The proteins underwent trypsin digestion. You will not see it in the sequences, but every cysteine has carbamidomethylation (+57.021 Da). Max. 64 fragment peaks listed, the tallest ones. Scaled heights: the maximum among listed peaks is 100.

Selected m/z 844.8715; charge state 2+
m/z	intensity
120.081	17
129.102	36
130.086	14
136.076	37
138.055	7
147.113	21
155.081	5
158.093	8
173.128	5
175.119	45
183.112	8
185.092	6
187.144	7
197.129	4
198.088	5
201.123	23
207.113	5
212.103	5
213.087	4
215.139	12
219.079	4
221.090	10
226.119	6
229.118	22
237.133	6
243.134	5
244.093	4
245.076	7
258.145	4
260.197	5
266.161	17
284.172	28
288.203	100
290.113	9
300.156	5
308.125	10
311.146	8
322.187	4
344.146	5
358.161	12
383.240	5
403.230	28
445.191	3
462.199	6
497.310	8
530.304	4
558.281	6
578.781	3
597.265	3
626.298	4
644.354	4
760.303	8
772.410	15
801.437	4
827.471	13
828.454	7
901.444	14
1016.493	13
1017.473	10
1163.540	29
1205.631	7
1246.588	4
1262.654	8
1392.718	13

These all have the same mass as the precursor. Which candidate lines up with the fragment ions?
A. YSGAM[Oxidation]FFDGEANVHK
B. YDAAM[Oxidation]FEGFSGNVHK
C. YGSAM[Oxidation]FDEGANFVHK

Pick C, YGSAM[Oxidation]FDEGANFVHK.

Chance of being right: 99%
Annotation:
120.081  F immonium
129.102  y1-H2O
130.086  y1-NH3
136.076  Y immonium
147.113  y1
221.090  b2
266.161  y2-H2O
284.172  y2
290.113  b3-H2O
308.125  b3
383.240  y3
462.199  b5-CH4SO
530.304  y4
644.354  y5
772.410  y7
901.444  y8
1016.493  y9
1163.540  y10
1246.588  y11-CH4SO